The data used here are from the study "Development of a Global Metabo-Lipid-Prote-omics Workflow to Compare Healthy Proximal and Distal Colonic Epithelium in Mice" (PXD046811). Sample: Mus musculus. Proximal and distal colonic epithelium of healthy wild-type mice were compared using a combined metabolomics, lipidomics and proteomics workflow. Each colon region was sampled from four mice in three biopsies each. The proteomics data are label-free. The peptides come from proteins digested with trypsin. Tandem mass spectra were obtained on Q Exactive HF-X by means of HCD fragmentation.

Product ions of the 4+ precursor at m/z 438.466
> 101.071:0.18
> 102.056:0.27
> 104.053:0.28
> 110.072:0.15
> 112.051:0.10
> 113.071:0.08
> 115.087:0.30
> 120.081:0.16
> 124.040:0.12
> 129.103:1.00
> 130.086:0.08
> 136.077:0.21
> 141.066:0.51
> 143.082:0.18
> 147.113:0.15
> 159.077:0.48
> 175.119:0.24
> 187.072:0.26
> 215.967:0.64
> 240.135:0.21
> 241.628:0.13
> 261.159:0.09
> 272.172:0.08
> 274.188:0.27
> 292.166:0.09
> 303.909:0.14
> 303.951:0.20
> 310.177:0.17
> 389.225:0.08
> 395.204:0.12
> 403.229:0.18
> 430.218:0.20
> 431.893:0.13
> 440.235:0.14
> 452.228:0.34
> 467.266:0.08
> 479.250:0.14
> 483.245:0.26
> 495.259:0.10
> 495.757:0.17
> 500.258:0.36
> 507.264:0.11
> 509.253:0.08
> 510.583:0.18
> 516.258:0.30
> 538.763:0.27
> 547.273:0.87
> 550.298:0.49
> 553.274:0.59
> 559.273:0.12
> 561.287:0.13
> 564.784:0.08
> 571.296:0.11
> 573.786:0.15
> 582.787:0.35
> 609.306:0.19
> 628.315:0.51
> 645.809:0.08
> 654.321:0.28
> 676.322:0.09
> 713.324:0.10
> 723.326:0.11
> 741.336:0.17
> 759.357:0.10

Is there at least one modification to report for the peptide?
None to report.

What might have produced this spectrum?
GEEKGENQNSKFEVR (99%)

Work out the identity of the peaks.
imm Q (101.071); imm E (102.056); imm F (120.081); a2 (159.077); y1 (175.119); b2 (187.072); y2 (274.188); y3 (403.229); y7(2+) (440.235); y12(3+) (479.250); y8-H2O(2+) (495.259); y8-NH3(2+) (495.757); y4 (550.298); y9(2+) (561.287); y11-NH3(2+) (645.809); y11(2+) (654.321)